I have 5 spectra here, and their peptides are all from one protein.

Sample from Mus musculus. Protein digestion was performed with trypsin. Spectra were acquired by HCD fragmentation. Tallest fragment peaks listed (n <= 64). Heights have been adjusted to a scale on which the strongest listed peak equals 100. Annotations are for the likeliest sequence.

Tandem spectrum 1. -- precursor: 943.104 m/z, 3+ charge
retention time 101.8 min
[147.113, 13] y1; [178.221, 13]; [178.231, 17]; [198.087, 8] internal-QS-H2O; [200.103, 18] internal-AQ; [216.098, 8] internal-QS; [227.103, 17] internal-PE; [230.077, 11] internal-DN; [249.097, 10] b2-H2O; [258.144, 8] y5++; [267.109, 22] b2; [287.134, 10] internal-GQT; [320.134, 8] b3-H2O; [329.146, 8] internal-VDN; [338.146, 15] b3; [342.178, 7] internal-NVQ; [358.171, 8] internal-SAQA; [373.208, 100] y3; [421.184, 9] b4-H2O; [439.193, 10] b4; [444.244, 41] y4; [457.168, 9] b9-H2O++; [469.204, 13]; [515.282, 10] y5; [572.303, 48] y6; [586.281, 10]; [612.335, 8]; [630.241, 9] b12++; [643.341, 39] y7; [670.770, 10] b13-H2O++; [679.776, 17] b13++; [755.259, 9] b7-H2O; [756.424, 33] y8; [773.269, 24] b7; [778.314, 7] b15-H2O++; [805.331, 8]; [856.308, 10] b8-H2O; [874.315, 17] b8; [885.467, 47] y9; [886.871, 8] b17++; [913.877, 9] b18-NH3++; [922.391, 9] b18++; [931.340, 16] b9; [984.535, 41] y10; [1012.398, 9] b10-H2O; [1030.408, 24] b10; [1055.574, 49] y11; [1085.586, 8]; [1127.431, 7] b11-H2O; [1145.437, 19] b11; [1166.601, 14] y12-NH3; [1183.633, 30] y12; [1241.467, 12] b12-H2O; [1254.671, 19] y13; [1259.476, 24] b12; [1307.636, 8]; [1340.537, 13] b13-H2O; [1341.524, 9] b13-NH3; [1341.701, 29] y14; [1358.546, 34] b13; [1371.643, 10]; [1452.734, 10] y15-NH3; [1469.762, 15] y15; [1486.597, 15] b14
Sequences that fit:
1. EHATC[Methylthio]GQTGVDNVQSAQAVELAGAAPEK (prob. 0.99)

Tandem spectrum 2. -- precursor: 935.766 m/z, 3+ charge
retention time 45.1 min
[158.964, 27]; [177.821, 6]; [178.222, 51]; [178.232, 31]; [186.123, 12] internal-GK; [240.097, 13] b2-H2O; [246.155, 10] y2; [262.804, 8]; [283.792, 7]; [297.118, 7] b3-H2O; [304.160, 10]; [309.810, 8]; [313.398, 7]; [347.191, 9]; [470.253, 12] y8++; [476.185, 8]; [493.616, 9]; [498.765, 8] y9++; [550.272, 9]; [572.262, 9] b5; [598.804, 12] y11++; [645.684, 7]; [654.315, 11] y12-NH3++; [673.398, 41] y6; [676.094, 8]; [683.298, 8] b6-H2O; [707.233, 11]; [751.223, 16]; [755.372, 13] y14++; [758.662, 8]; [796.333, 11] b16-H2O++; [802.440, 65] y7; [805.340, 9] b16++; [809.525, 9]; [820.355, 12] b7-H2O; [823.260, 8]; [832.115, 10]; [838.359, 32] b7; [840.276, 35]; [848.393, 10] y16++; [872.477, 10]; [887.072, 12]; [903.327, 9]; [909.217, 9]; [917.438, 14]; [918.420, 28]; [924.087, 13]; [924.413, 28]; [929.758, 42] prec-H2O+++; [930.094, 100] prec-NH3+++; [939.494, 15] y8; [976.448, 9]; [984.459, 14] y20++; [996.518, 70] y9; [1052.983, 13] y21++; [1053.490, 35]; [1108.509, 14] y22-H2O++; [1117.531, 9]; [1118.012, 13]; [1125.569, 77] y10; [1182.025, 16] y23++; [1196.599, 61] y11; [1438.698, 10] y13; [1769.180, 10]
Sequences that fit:
1. EQGKEEHGSGAADANQAEGHESNLIAR (prob. 0.99)

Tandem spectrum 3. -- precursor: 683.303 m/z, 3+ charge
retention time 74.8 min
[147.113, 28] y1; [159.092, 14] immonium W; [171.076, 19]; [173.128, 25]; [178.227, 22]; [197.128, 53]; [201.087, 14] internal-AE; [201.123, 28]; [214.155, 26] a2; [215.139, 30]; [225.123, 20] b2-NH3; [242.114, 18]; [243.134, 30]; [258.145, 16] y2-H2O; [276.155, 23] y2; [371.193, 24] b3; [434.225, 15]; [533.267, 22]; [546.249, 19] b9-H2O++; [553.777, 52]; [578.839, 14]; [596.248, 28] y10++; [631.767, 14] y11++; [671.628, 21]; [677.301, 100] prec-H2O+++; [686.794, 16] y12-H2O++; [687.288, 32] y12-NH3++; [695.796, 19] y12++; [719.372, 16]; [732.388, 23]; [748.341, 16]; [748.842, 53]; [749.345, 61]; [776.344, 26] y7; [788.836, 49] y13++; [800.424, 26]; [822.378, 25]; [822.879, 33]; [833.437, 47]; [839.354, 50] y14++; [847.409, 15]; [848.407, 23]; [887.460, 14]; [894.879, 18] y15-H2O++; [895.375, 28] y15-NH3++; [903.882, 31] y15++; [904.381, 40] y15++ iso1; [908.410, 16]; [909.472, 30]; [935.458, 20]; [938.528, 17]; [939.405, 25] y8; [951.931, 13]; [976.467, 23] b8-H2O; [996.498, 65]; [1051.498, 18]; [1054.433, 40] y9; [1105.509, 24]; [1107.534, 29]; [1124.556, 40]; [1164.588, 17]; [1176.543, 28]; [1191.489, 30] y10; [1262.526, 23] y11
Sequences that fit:
1. QLETWQAHDYGNAEEEK (prob. 0.99)
Probable second peptide in the scan: LEQYTNAIEGTK, 2+, precursor 683.85. Ions: 243.134 b2, 434.225 y4, 732.388 y7, 749.345 b6, 833.437 y8, 996.498 y9, 1124.556 y10

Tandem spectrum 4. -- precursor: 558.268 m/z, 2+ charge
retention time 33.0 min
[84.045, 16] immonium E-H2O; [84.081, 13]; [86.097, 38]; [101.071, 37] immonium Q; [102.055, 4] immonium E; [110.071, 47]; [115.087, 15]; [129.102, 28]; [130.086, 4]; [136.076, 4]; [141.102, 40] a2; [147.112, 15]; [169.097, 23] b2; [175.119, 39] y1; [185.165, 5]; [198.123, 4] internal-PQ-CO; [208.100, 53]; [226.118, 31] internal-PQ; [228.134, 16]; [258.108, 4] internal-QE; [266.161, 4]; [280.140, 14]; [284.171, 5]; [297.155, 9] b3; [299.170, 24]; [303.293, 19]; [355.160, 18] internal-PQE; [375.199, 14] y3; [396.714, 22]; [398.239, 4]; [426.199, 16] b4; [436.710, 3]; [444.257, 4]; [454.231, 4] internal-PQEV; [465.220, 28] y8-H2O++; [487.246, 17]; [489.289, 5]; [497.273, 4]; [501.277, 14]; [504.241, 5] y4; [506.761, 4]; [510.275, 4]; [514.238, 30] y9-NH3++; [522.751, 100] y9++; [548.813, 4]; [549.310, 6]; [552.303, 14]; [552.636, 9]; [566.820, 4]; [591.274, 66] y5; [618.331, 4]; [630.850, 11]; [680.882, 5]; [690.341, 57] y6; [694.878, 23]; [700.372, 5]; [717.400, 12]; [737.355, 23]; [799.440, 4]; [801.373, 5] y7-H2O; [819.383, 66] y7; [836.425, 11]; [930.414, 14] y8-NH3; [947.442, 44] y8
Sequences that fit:
1. APQEVSEAER (prob. 0.99)

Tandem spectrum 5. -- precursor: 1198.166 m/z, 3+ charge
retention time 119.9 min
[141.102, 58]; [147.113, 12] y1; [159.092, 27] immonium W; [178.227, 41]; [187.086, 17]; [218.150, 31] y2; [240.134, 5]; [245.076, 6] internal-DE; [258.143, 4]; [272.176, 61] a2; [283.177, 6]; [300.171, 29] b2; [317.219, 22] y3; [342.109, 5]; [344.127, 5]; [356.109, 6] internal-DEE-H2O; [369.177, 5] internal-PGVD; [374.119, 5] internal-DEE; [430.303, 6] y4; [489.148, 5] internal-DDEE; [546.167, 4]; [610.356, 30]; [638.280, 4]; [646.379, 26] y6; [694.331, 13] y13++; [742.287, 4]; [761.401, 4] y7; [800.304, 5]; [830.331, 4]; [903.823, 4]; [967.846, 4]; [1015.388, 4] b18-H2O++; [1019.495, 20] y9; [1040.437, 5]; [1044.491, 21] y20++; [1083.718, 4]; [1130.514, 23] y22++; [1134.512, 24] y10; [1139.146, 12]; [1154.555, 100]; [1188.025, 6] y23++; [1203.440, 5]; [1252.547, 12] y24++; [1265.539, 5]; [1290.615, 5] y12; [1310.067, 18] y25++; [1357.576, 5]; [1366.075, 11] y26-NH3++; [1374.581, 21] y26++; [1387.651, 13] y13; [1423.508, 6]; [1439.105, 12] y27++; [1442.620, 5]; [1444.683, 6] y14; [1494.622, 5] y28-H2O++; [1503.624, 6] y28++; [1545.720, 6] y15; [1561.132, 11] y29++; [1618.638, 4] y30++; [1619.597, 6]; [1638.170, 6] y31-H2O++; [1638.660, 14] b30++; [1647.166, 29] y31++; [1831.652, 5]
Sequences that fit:
1. LWGDDEEEDEDGDGRAEETGPGVDEEDSELVAK (prob. 0.99)

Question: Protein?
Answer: Midasin (Mdn1, A2ANY6).